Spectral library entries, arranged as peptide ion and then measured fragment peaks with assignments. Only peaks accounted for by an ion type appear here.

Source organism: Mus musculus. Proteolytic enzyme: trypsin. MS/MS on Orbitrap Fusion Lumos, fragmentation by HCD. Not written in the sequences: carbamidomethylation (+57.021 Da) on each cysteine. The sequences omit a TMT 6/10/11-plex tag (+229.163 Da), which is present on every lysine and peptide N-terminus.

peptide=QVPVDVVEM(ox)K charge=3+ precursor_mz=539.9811
- (230.170,30) tag ion
- (312.155,18) internal PVD
- (330.234,3) a1+
- (358.229,24) b1+
- (376.276,76) y1+
- (429.302,7) a2+
- (457.297,62) b2+
- (459.313,21) y2-CH4SO+
- (523.311,12) y2+
- (588.355,31) y3-CH4SO+
- (634.343,4) y3-H2O+
- (652.354,17) y3+
- (653.418,7) b4+
- (687.424,12) y4-CH4SO+
- (751.421,6) y4+
- (768.445,100) b5+
- (839.517,2) a6+
- (867.513,20) b6+
- (901.518,2) y6-CH4SO+
Reliability: confident

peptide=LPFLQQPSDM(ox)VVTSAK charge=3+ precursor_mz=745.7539
- (120.081,17) imm(F)
- (157.097,3) internal PS-CO
- (185.092,3) internal PS
- (217.134,3) internal PF-CO
- (230.170,50) tag ion
- (242.150,4) internal LQ
- (245.128,7) internal PF
- (257.125,5) internal QQ
- (263.070,7) internal DM(ox)
- (282.109,9) internal PSD-H2O
- (300.119,27) internal PSD
- (315.259,15) a1+
- (343.254,48) b1+
- (350.101,3) internal SDM(ox)
- (358.213,4) internal PFL
- (376.276,49) y1+
- (440.307,5) b2+
- (447.154,26) internal PSDM(ox)
- (447.313,31) y2+
- (486.271,6) internal PFLQ
- (516.335,3) y3-H2O+
- (534.345,48) y3+
- (546.223,10) internal PSDM(ox)V
- (559.380,9) a3+
- (587.375,67) b3+
- (614.329,6) internal PFLQQ
- (617.381,5) y4-H2O+
- (635.392,100) y4+
- (645.292,4) internal PSDM(ox)VV
- (672.465,16) a4+
- (700.459,63) b4+
- (716.448,5) y5-H2O+
- (734.461,66) y5+
- (800.523,9) a5+
- (828.517,70) b5+
- (833.529,15) y6+
- (916.565,7) y7-CH4SO+
- (928.581,20) a6+
- (939.551,4) b6-NH3+
- (956.576,85) b6+
- (980.562,3) y7+
- (1031.592,4) y8-CH4SO+
- (1118.626,5) y9-CH4SO+
- (1140.662,4) b8+
- (1215.676,13) y10-CH4SO+
- (1255.688,11) b9+
- (1279.674,3) y10+
- (1338.725,3) b10-CH4SO+
- (1402.723,3) b10+
Reliability: confident

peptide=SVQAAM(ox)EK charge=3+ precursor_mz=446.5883
- (230.170,23) tag ion
- (244.157,2) y2-H2O++
- (249.090,1) internal M(ox)E-CO
- (259.075,1) internal M(ox)E-H2O
- (277.086,1) internal M(ox)E
- (289.207,2) a1+
- (294.681,9) y3-CH4SO++
- (317.202,21) b1+
- (318.167,1) y3-NH3++
- (326.681,1) y3++
- (376.276,40) y1+
- (388.276,13) a2+
- (398.260,3) b2-H2O+
- (416.271,56) b2+
- (425.255,1) prec-CH4SO+++
- (487.308,18) y2-H2O+
- (505.318,47) y2+
- (516.334,12) a3+
- (526.318,1) b3-H2O+
- (527.303,1) b3-NH3+
- (544.329,100) b3+
- (587.371,15) a4+
- (588.355,40) y3-CH4SO+
- (598.340,7) b4-NH3+
- (615.366,66) b4+
- (634.342,1) y3-H2O+
- (652.353,11) y3+
- (658.408,4) a5+
- (659.392,11) y4-CH4SO+
- (669.377,4) b5-NH3+
- (686.403,20) b5+
- (723.391,1) y4+
- (730.429,5) y5-CH4SO+
Reliability: confident

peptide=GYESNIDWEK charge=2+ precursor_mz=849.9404
- (136.076,3) imm(Y)
- (159.091,6) imm(W)
- (202.082,2) internal SN
- (230.170,66) tag ion
- (259.197,5) a1+
- (287.192,17) b1+
- (293.113,2) internal YE
- (376.276,43) y1+
- (422.260,18) a2+
- (430.193,2) internal SNID
- (450.255,18) b2+
- (487.308,3) y2-H2O+
- (505.318,21) y2+
- (551.302,15) a3+
- (579.297,32) b3+
- (638.334,6) a4+
- (648.317,2) b4-H2O+
- (666.329,16) b4+
- (674.370,2) y3-NH3+
- (691.397,67) y3+
- (752.377,13) a5+
- (762.362,5) b5-H2O+
- (780.372,53) b5+
- (788.413,1) y4-H2O+
- (789.397,2) y4-NH3+
- (806.424,27) y4+
- (840.935,9) prec-H2O++
- (865.460,14) a6+
- (893.456,18) b6+
- (919.507,9) y5+
- (990.472,4) b7-H2O+
- (991.455,4) b7-NH3+
- (1008.482,100) b7+
- (1016.523,3) y6-NH3+
- (1033.550,7) y6+
- (1120.582,16) y7+
- (1166.565,8) a8+
- (1176.547,1) b8-H2O+
- (1194.560,13) b8+
- (1231.615,2) y8-H2O+
- (1249.625,6) y8+
- (1295.607,4) a9+
- (1305.594,2) b9-H2O+
- (1306.578,2) b9-NH3+
- (1323.604,19) b9+
- (1412.686,4) y9+
Reliability: confident

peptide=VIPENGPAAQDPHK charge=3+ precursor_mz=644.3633
- (141.102,3) internal PA-CO
- (155.081,3) internal GP
- (169.097,4) internal PA
- (200.103,2) internal AQ
- (207.124,4) internal PH-CO
- (226.118,5) internal GPA
- (227.102,3) internal PE
- (230.170,34) tag ion
- (235.119,10) internal PH
- (240.134,3) internal PAA
- (244.093,2) internal EN
- (257.171,38) y2++
- (301.244,14) a1+
- (305.697,24) y3++
- (315.130,2) internal AQD
- (323.135,3) internal PEN-H2O
- (329.239,43) b1+
- (341.146,5) internal PEN
- (376.276,58) y1+
- (398.167,3) internal PENG
- (414.328,7) a2+
- (442.323,83) b2+
- (462.758,2) y6++
- (483.220,4) internal PAAQD
- (513.335,35) y2+
- (546.804,3) y8++
- (592.377,2) y3-H2O+
- (610.387,100) y3+
- (640.423,4) a4+
- (668.418,25) b4+
- (725.414,9) y4+
- (754.466,3) a5+
- (764.450,2) b5-H2O+
- (782.461,14) b5+
- (811.487,2) a6+
- (821.471,7) b6-H2O+
- (822.467,7) b6-H2O+ isotope
- (835.461,2) y5-H2O+
- (836.448,5) y5-NH3+
- (839.482,49) b6+
- (853.472,4) y5+
- (924.509,5) y6+
- (979.577,3) a8+
- (980.579,4) a8+ isotope
- (990.549,2) b8-NH3+
- (995.547,2) y7+
- (996.549,2) y7+ isotope
- (1007.572,5) b8+
- (1008.573,6) b8+ isotope
- (1078.609,4) b9+
- (1079.611,5) b9+ isotope
- (1321.692,4) b11+
Reliability: confident

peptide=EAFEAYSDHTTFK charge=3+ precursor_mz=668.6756
- (120.081,9) imm(F)
- (136.076,49) imm(Y)
- (219.113,4) internal AF
- (221.103,6) internal HT-H2O
- (225.098,9) internal DH-CO
- (230.170,72) tag ion
- (239.114,12) internal HT
- (253.093,13) internal DH
- (331.218,13) a1+
- (348.156,6) internal AFE
- (359.213,31) b1+
- (359.249,4) y1-NH3+
- (376.276,73) y1+
- (402.255,7) a2+
- (422.748,18) y5-H2O++
- (430.250,41) b2+
- (523.344,50) y2+
- (549.324,9) a3+
- (577.318,47) b3+
- (606.382,8) y3-H2O+
- (624.392,93) y3+
- (640.292,7) b9++
- (678.366,12) a4+
- (681.813,5) b10-H2O++
- (682.313,8) b10-H2O++ isotope
- (706.361,100) b4+
- (707.431,6) y4-H2O+
- (725.440,73) y4+
- (749.404,9) a5+
- (759.389,4) b5-H2O+
- (777.398,96) b5+
- (844.485,9) y5-H2O+
- (862.495,8) y5+
- (912.467,10) a6+
- (913.470,11) a6+ isotope
- (940.463,26) b6+
- (977.529,4) y6+
- (1009.483,5) b7-H2O+
- (1027.491,13) b7+
- (1124.511,9) b8-H2O+
- (1142.520,80) b8+
- (1143.523,91) b8+ isotope
Reliability: confident